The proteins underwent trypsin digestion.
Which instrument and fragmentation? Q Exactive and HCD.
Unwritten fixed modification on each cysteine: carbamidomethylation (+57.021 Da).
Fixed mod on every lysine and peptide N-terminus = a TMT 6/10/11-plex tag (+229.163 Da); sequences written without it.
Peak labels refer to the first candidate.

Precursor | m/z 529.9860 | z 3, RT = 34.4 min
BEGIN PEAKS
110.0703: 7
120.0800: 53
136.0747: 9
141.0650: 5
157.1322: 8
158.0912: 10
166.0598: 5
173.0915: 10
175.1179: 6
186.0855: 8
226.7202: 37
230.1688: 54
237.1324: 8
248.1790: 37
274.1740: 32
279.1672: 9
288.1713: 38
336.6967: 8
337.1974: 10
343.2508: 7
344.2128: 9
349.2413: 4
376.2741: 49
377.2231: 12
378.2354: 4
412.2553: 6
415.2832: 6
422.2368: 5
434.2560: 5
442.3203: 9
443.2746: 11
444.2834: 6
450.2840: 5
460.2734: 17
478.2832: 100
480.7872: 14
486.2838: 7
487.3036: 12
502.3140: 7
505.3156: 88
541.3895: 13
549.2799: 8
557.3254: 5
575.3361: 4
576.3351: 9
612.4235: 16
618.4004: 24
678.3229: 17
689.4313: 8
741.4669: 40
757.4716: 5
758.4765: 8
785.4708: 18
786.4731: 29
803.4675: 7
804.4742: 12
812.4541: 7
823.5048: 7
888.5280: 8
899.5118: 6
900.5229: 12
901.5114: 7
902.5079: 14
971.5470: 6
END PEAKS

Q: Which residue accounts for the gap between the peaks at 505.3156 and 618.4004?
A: That is a gap of 113.0848, so it matches leucine or isoleucine (L/I) (residue mass 113.0841).

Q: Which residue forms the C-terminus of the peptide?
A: K, lysine.

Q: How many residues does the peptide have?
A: The peptide is 10 residues long.

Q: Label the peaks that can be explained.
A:
y1 +K 376.27
y2 +E 505.32
y3 +I 618.40
y4 +A 689.43
b2 +FT 478.28
b3 +P 575.34
b5 +PL 785.47
b6 +N 899.51
y2-18 487.30
b2-18 460.27
b3-18 557.33
a1 349.24
a2 450.28
a5 757.47
int NA-28 158.09
int NA 186.09
int LNAI 412.26
int PPLN 422.24
immonium F 120.08
cleaved tag 230.17

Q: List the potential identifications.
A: FTPPLNAIEK
Probability: 99%
Other contenders: none

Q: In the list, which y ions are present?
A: y1, y2, y3 and y4.

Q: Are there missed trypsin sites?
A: Zero.